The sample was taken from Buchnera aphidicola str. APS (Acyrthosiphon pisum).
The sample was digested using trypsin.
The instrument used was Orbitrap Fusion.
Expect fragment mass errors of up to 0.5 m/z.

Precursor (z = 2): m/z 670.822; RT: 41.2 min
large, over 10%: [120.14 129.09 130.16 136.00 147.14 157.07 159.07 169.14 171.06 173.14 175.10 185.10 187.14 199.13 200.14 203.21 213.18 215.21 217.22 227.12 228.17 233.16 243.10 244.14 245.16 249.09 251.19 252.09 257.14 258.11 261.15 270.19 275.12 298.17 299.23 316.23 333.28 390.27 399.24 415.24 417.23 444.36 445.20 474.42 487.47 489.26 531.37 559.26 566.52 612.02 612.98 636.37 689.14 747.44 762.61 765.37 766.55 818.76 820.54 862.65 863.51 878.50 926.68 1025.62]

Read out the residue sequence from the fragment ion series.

A precursor at m/z 670.822 with charge 2+ means a neutral mass of 1339.629 Da.

We read the y series from the C-terminus, starting from water plus a proton (19.018):
y1 147.14: +128.12 = K/Q
y2 275.12: +127.98 = K/Q
y3 390.27: +115.15 = D
y4 489.26: +98.99 = V
y5 636.37: +147.11 = F
y6 765.37: +129.00 = E
y7 878.50: +113.13 = L/I
y8 1025.62: +147.12 = F
MH+ exceeds the last y ion by 315.02, corresponding to a gap that may be E + W (this step gives no order)

We read the b series from the N-terminus, starting from a proton (1.007):
b2 245.16: +244.15 = a gap that may be D + E, or F + P, or L/I + M, or M(+15.99) + P (this step gives no order)
b3 316.23: +71.07 = A

Putting the steps together: [244.15 Da]AFLEFVD(K/Q)(K/Q). This is not a full sequence. Leu and Ile weigh the same, so both are written L.

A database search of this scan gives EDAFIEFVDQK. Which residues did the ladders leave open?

ED weighs 244.070, for the gap of 244.15.
Peptide mass: 1339.630 Da (calculated).

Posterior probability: 99%
Assignments:
120.14: imm F
129.09: y1-H2O
147.14: y1
227.12: b2-H2O
245.16: b2
275.12: y2
298.17: b3-H2O
316.23: b3
390.27: y3
445.20: b4-H2O
489.26: y4
636.37: y5
747.44: y6-H2O
765.37: y6
766.55: y6+i
878.50: y7
1025.62: y8